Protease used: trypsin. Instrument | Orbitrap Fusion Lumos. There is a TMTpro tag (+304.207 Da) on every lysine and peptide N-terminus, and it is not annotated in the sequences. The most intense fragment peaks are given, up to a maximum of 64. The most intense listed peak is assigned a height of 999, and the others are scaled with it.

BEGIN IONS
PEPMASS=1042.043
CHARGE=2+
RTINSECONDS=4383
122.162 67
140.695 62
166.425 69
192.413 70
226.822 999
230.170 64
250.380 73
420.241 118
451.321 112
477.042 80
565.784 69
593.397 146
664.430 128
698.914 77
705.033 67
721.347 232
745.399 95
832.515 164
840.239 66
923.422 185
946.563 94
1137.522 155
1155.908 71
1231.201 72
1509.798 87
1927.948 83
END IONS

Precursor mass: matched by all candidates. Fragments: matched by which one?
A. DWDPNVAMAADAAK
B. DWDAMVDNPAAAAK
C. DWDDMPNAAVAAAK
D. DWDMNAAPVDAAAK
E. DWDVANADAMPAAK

B: DWDAMVDNPAAAAK.

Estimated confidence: firm, 99%
Interpreted peaks: 420.241 b1 | 451.321 y1 | 593.397 y3 | 664.430 y4 | 721.347 b3 | 832.515 y6 | 923.422 b5 | 946.563 y7 | 1137.522 b7